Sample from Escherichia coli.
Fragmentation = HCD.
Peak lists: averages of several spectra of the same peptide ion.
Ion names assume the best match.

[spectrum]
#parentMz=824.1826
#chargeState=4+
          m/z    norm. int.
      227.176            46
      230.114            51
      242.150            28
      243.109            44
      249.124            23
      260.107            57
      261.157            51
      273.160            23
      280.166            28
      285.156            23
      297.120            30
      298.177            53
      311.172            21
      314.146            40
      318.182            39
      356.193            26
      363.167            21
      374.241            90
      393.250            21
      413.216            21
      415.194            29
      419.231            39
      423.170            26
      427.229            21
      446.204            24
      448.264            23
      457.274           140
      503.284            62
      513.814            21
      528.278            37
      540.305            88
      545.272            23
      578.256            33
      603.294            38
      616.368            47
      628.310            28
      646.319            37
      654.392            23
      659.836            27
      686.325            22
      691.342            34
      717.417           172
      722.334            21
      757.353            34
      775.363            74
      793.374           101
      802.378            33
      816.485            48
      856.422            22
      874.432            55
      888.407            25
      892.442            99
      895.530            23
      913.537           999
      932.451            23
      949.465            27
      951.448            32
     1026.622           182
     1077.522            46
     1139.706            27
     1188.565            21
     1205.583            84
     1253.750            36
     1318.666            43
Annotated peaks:
- 261.157: y3
- 374.241: y4
- 503.284: y5
- 616.368: y6
- 717.417: y7
- 816.485: y8
- 913.537: y9
- 457.274: y9(2+)
- 1026.622: y10
- 513.814: y10(2+)
- 1139.706: y11
- 1253.750: y12
- 318.182: b3
- 419.231: b4
- 793.374: b8
- 892.442: b9
- 949.465: b10
- 1077.522: b11
- 1205.583: b12
- 1318.666: b13
- 895.530: y9-H2O
- 448.264: y9-H2O(2+)
- 545.272: b6-H2O
- 646.319: b7-H2O
- 775.363: b8-H2O
- 874.432: b9-H2O
- 1188.565: b12-NH3
- 227.176: internal II
- 230.114: internal TQ
- 242.150: internal QI
- 243.109: internal QN
- 249.124: internal FT
- 260.107: internal MQ
- 280.166: internal PVT-H2O
- 285.156: internal VGQ
- 298.177: internal PVT
- 314.146: internal GQQ
- 356.193: internal QNI
- 363.167: internal QYA
- 413.216: internal VGQQ
- 415.194: internal ATQN
- 423.170: internal MQY
- 427.229: internal GQQI
- 540.305: internal PVTLE
Top candidate: VAFTGSTEVGQQIMQYATQNIIPVTLELGGK (confidence 0.99)
Formula: C146H237N37O47S; Calculated monoisotopic mass: 3292.7013 Da; Backbone bonds with an ion: 18 of 30; Protein match: Aldehyde dehydrogenase B (aldB, P37685); Order taken from the database: V1-F3, G5-E8, M14-Q19, G29-K31